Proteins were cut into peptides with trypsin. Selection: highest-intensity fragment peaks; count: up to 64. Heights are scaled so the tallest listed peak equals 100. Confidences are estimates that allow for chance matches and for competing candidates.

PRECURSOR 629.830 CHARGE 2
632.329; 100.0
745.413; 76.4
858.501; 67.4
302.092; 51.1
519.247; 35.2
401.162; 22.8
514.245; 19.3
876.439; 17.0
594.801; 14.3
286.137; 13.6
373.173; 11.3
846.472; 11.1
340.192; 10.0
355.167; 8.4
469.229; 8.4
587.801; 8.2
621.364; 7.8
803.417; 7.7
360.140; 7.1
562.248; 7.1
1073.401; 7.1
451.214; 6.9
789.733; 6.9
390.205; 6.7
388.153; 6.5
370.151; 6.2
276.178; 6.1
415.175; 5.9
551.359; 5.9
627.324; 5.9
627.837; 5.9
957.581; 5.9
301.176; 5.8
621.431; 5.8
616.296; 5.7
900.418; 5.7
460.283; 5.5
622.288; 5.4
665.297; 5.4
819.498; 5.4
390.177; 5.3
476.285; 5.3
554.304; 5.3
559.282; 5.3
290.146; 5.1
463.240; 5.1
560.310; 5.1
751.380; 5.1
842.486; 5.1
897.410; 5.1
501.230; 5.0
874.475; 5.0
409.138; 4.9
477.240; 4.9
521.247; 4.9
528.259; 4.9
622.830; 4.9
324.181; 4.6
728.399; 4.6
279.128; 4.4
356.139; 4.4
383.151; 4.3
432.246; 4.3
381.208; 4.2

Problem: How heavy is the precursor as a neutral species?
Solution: With 1.00728 as the proton mass, (m/z − 1.00728) × 2 = 1257.645 Da.

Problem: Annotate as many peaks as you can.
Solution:
  390.205 y3
  519.247 y4
  632.329 y5
  745.413 y6
  858.501 y7
  302.092 b3
  401.162 b4
  514.245 b5
  627.324 b6
  383.151 b4-H2O
  286.137 int. GEV

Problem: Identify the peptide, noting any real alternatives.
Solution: DGEVILLENTR (confident, 99%)